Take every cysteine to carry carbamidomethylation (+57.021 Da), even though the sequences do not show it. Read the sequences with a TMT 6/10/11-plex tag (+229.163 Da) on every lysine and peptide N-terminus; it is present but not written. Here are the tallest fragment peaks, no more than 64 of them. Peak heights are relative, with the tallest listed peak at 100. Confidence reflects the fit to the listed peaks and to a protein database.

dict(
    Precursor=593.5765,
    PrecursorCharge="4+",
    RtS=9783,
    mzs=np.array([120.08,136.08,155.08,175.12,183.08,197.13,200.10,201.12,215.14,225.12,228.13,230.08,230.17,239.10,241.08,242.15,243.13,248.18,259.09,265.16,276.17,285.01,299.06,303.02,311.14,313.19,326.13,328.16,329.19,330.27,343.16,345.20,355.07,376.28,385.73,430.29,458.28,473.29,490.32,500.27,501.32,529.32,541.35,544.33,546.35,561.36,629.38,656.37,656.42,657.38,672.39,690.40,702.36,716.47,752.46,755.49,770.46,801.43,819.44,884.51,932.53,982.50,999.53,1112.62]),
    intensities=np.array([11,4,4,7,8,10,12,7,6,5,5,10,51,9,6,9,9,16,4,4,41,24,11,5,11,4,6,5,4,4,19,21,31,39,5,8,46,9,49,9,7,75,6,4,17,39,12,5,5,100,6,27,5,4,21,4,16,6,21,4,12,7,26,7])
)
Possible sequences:
- DLAQINDLQAQLEEANK (firm)
Chemical formula: C96[13C]8H173N25[15N]2O35
Monoisotopic mass: 2370.2796 Da
Precursor error: -1.2 ppm
Share of listed intensity explained: 69%
Bond coverage: 14 of 16
Observed mass: 2370.277 Da
Order not fixed by the main ion series: Q9-Q11
Assigned peaks: y(1) 376.28; y(2) 490.32; y(3) 561.36; y(4) 690.40; y(5) 819.44; y(6) 932.53; b(1) 345.20; b(2) 458.28; b(3) 529.32; b(4) 657.38; b(5) 770.46; b(6) 884.51; b(7) 999.53; b(8) 1112.62; y(2)-NH3 473.29; y(3)-NH3 544.33; y(4)-H2O 672.39; b(7)-NH3 982.50; a(2) 430.29; a(3) 501.32; a(4) 629.38; int AQ 200.10; int LE-CO 215.14; int LE-H2O 225.12; int IN 228.13; int ND 230.08; int EE-H2O 241.08; int QI 242.15; int LE 243.13; int EE 259.09; int LAQ 313.19; int QAQ 328.16; int IND 343.16; tag ion 230.17

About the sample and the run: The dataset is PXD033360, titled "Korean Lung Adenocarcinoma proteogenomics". This one is from Homo sapiens. Sample details: material: lung tissue; clinical group: never-smoker lung adenocarcinoma without EGFR or ALK alteration; extract: tryptic peptides, high-pH reversed-phase fraction, global proteome; fraction: 7. Enzyme used for proteolysis: trypsin. The spectra come from Q Exactive, and fragmentation was by HCD.